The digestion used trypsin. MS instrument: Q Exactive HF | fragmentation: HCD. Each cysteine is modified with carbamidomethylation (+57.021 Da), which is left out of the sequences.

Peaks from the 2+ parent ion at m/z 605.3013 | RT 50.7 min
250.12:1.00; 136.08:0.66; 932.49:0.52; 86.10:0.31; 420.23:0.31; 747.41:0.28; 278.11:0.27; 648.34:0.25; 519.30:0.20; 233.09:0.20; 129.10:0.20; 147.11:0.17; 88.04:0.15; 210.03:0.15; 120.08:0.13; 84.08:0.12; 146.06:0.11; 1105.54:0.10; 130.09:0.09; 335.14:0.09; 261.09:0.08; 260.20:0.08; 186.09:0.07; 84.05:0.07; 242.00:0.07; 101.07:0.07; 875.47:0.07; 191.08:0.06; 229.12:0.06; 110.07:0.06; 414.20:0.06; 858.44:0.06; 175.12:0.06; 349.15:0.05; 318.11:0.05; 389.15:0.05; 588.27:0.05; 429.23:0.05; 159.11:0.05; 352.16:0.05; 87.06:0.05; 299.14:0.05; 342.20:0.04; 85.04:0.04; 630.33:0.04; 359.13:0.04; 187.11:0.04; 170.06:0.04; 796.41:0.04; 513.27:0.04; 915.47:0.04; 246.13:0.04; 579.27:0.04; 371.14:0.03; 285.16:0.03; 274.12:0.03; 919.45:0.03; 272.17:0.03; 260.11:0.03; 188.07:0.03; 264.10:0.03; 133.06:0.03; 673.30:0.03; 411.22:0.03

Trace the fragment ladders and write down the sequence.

The precursor's neutral mass is 1208.588 Da, given m/z 605.3013 and charge 2+.

We read the y series from the C-terminus, starting from water plus a proton (19.018):
y1 147.11: +128.09 = K
y2 260.20: +113.09 = L/I
y3 420.23: +160.03 = C(+57.02)
y4 519.30: +99.07 = V
y5 648.34: +129.04 = E
y6 747.41: +99.07 = V
y7 875.47: +128.06 = Q
y8 932.49: +57.02 = G
The last y ion falls 277.11 short of MH+, which corresponds to a gap, perhaps N + Y

b ions in order from the N-terminus, measured from a proton (1.007):
b2 278.11: +277.10 = a gap, perhaps N + Y
b3 335.14: +57.03 = G

Result: <gap 277.10>GQVEVCLK, incomplete where a mass is shown. L is written for L/I.

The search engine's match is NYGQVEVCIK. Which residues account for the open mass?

The gap of 277.10 is NY, calculated 277.106.
Its calculated mass is 1208.586 Da, and the precursor gives 1208.588.

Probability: 99%
Assignments:
imm. E-18 84.05
imm. K-17 84.08
imm. L/I 86.10
a_1 87.06
imm. Q 101.07
y_1-18 129.10
y_1-17 130.09
imm. Y 136.08
y_1 147.11
int(GQ) 186.09
int(VE) 229.12
int(CI-28) 246.13
a_2 250.12
b_2-18 260.11
y_2 260.20
b_2-17 261.09
int(CI) 274.12
b_2 278.11
int(GQV) 285.16
b_3-17 318.11
b_3 335.14
int(YGQ) 349.15
int(EVC-18) 371.14
int(EVC) 389.15
int(GQVE) 414.20
y_3 420.23
y_7-18(2+) 429.23
y_4 519.30
y_5-18 630.33
y_5 648.34
b_6-18 673.30
y_6 747.41
y_7-17 858.44
y_7 875.47
y_8-17 915.47
y_8 932.49